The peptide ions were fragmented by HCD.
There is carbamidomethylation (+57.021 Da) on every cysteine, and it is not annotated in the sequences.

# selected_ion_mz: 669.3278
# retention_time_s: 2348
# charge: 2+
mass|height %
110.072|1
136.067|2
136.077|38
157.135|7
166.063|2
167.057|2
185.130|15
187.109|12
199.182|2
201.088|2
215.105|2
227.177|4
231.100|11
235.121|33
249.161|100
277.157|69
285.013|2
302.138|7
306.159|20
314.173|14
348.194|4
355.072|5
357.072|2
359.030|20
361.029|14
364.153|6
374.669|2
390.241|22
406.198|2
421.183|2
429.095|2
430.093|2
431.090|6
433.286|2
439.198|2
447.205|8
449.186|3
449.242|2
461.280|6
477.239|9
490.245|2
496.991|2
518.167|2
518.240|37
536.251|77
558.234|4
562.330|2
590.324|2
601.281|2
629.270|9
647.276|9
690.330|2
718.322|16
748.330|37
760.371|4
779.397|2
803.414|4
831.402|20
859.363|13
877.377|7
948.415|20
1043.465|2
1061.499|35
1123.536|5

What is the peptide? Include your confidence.
YILAEPDPHAPD (0.99)

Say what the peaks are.
249.161 -> a2, 536.251 -> y5, 277.157 -> b2, 136.077 -> imm. Y, 518.240 -> y5-H2O, 748.330 -> y7, 1061.499 -> y10, 235.121 -> internal PH, 390.241 -> b3, 948.415 -> y9, 306.159 -> internal PHA, 185.130 -> internal LA, 314.173 -> internal LAE, 859.363 -> y8-H2O, 231.100 -> y2, 447.205 -> internal PDPH, 877.377 -> y8, 157.135 -> internal LA-CO, 302.138 -> y3, 461.280 -> b4, 227.177 -> internal IL, 433.286 -> a4, 590.324 -> b5, 374.669 -> y7(2+), 562.330 -> a5, 201.088 -> internal AE, 199.182 -> internal IL-CO, 439.198 -> y4, 421.183 -> y4-H2O, 110.072 -> imm. H

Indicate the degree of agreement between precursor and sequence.
Error +8.3 ppm vs. calculated m/z 669.3222.

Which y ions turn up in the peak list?
y2, y3, y4, y5, y7, y8, y9 and y10.

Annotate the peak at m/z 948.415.
The annotation at m/z 948.415 is y9, which stands for the last 9 residues (AEPDPHAPD), charge 1+.

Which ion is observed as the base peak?
Ion: a2. m/z: 249.161. Corresponds to the first 2 residues (YI), charge 1+, minus CO.